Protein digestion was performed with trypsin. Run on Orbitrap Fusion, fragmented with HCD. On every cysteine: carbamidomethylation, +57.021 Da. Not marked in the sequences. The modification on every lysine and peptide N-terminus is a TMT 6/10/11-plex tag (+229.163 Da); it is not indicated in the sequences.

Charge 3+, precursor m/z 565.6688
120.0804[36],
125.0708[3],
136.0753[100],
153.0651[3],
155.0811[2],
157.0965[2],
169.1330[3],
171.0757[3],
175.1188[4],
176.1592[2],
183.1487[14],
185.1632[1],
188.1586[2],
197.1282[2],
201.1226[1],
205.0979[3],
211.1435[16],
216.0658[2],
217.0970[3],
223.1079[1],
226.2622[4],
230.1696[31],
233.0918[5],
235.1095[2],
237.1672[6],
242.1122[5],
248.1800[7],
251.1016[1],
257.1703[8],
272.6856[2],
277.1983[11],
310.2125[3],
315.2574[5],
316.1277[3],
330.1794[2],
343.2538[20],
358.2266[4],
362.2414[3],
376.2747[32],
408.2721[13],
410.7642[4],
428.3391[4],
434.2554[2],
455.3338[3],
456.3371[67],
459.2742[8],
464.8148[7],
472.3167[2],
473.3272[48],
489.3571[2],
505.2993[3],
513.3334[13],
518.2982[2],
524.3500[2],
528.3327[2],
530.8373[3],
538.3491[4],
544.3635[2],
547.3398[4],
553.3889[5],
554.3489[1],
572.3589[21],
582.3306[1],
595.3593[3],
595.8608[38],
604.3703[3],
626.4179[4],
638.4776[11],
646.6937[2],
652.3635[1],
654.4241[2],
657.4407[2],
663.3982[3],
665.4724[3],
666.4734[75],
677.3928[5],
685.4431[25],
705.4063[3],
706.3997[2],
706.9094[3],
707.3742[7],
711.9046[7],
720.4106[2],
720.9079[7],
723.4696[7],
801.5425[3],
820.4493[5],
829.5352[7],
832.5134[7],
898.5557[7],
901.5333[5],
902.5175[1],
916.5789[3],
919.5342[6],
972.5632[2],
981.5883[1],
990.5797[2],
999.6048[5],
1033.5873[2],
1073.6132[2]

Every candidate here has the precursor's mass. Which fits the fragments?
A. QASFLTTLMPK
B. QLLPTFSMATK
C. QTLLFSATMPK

Answer: C, QTLLFSATMPK. b and y ion matches: 6 for A, 2 for B and 11 for C.

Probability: 99%
Labelled peaks:
| m/z | ion |
|---|---|
| 376.2747 | y1 |
| 473.3272 | y2 |
| 237.1672 | y2 2+ |
| 604.3703 | y3 |
| 358.2266 | b1 |
| 459.2742 | b2 |
| 572.3589 | b3 |
| 685.4431 | b4 |
| 832.5134 | b5 |
| 919.5342 | b6 |
| 990.5797 | b7 |
| 554.3489 | b3-H2O |
| 901.5333 | b6-H2O |
| 902.5175 | b6-NH3 |
| 972.5632 | b7-H2O |
| 1073.6132 | b8-H2O |
| 544.3635 | a3 |
| 120.0804 | imm. F |
| 230.1696 | cleaved tag |